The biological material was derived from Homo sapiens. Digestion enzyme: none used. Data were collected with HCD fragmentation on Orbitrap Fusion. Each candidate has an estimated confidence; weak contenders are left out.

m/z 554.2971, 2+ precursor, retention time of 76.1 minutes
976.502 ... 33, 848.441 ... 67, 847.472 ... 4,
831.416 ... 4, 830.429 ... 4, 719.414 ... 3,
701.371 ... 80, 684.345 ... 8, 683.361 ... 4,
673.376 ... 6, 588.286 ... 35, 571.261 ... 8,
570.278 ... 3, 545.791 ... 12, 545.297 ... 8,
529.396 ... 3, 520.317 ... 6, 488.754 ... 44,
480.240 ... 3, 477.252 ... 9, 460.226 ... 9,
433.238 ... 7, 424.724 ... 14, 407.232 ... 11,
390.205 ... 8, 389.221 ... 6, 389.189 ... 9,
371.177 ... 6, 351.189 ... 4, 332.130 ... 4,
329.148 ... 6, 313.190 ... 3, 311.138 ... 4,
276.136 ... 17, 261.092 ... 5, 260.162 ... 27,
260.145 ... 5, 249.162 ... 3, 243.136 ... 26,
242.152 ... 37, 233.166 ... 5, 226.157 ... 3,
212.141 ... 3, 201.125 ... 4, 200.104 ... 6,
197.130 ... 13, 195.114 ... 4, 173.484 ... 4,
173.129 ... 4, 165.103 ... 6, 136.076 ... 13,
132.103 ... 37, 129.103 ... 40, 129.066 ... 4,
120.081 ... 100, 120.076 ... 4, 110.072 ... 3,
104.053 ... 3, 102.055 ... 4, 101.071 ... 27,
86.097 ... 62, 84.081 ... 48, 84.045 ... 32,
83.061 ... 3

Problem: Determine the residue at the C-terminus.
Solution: Leucine or isoleucine (L/I)

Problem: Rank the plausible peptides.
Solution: KMEAQLFQL
Reliability: confident, 99%

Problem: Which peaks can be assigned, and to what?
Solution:
84.045,immonium E-H2O
84.081,immonium K-NH3
86.097,immonium L/I
101.071,immonium Q
102.055,immonium E
104.053,immonium M
120.081,immonium F
132.103,y1
200.104,internal AQ
242.152,y2-H2O
243.136,y2-NH3
260.145,b2
260.162,y2
261.092,internal ME
276.136,internal FQ
311.138,internal EAQ-H2O
313.190,internal AQL
329.148,internal EAQ
332.130,internal MEA
351.189,b6^2
371.177,b3-H2O
389.189,b3
389.221,y3-H2O
390.205,y3-NH3
407.232,y3
424.724,b7^2
460.226,b4
480.240,b8-NH3^2
488.754,b8^2
520.317,y4
545.297,p-H2O^2
545.791,p-NH3^2
570.278,b5-H2O
571.261,b5-NH3
588.286,b5
673.376,a6
683.361,b6-H2O
684.345,b6-NH3
701.371,b6
719.414,y6
830.429,b7-H2O
831.416,b7-NH3
848.441,b7
976.502,b8

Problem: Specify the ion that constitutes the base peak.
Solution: The signal at m/z 120.081 corresponds to immonium F, namely the immonium ion of phenylalanine.

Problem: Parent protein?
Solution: GRIP and coiled-coil domain-containing protein 2 (GCC2, Q8IWJ2), residues 1467 to 1475.